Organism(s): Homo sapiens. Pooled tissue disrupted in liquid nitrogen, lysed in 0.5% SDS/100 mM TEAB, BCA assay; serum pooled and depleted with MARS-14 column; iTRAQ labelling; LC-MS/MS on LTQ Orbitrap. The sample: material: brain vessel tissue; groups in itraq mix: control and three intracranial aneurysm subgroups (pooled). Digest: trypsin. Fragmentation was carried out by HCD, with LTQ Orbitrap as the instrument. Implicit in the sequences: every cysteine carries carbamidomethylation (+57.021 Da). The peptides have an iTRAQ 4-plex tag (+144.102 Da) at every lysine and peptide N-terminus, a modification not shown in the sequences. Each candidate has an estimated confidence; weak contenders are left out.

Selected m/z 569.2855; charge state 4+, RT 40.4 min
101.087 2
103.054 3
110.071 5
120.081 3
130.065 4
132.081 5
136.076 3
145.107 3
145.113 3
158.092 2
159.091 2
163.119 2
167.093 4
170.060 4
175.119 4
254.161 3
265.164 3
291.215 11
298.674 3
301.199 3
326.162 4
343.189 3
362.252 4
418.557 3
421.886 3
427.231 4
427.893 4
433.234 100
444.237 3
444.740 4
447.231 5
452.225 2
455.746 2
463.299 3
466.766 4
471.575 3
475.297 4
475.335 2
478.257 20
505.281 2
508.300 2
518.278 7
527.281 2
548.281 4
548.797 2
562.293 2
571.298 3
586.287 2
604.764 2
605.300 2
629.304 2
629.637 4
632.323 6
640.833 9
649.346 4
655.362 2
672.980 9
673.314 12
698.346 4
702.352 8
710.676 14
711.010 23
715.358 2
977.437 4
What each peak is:
y1: 175.12
y4: 447.23
y5: 548.28
y6: 605.30
y7: 702.35
y9++: 478.26
y11++: 649.35
y11+++: 433.23
y12+++: 471.58
y15+++: 586.29
y16+++: 629.30
y17+++: 672.98
b3: 518.28
b4: 632.32
b7: 977.44
y1-NH3: 158.09
y11-NH3++: 640.83
y12-NH3++: 698.35
b5-H2O: 715.36
internal RP: 254.16
internal WR: 343.19
W immonium: 159.09
y16+++ isotope: 629.64
y17+++ isotope: 673.31
Possible identities: {"LMENTEDWRPRPGTGQSR": "high"}
Modifications: only the fixed ones
Error: +1.6 ppm
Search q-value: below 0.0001
From protein: PDZ and LIM domain protein 7 (PDLIM7, Q9NR12)
Location: 148-165
Protein's organism: Homo sapiens